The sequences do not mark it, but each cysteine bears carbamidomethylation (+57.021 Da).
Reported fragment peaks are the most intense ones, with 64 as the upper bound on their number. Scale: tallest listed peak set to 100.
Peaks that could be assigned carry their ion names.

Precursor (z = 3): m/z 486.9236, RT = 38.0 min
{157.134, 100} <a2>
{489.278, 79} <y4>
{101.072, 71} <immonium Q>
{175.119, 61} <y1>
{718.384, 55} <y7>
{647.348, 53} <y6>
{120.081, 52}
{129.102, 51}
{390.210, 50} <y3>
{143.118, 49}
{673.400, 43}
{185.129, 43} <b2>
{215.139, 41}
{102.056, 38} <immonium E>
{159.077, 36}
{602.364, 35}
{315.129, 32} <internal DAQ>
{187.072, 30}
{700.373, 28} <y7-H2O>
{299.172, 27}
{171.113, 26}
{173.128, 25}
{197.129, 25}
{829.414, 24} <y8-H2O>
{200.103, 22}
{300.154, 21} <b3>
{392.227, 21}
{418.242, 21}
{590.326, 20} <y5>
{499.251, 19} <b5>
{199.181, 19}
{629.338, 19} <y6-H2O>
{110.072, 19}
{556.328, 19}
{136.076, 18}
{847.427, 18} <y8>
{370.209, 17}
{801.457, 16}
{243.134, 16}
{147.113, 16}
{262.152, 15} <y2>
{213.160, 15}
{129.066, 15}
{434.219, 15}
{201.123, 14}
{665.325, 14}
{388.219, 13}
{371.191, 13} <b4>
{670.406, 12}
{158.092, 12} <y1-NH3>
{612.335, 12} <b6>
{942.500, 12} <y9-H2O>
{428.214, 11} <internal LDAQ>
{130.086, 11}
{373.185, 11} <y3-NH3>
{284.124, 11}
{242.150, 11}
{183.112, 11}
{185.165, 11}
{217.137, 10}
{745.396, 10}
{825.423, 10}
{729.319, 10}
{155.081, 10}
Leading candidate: ALDAQLEAGTVQSR (almost certain)
Modified residues: none
Formula: C60H103N19O23
Mass error: +1.1 ppm
Matched intensity: 49%
Bond coverage: 12 of 13
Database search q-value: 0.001
Source protein: Fumarylacetoacetate hydrolase (MXAN_6349, Q1CYQ0)
Species: Myxococcus xanthus

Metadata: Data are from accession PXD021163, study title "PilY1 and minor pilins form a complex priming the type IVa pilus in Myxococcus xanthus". Sample species: Myxococcus xanthus DK 1622. Recorded for this sample: strain: DK1622 derivative. The sample was digested using trypsin. The mass spectrometer used for acquisition was Q Exactive.